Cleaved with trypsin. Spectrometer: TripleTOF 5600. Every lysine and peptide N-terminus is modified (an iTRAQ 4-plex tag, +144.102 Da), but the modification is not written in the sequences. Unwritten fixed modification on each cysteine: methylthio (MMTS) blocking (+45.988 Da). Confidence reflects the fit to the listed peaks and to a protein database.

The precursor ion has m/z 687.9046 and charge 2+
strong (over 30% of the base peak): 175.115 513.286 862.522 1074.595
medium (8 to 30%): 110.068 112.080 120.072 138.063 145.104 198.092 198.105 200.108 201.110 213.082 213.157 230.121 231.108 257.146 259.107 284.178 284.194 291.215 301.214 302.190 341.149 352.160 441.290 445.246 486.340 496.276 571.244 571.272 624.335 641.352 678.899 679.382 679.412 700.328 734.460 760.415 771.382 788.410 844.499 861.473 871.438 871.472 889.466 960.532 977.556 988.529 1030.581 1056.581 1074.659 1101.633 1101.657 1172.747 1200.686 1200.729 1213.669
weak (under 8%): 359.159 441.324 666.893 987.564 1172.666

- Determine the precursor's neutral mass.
  It is 1373.795 Da, since (m/z − 1.00728) × 2 gives that value.

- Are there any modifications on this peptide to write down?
  Negative.

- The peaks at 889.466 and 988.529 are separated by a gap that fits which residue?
  With a residue mass of 99.068, valine (V) matches the gap of 99.063.

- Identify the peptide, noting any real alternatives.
  RPDQFTVLVR (99%)

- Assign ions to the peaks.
  1074.595: y9
862.522: y7
513.286: b3
341.149: int(PDQ)
988.529: b7
960.532: y8-17
1200.686: b9
679.382: p-17(2+)
861.473: a6
678.899: p-18(2+)
301.214: b1
1101.633: b8
1056.581: y9-18
788.410: b5
844.499: y7-18
871.438: b6-18
889.466: b6
486.340: y4
734.460: y6
641.352: b4
624.335: b4-17
977.556: y8
771.382: b5-17

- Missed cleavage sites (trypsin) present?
  None were missed.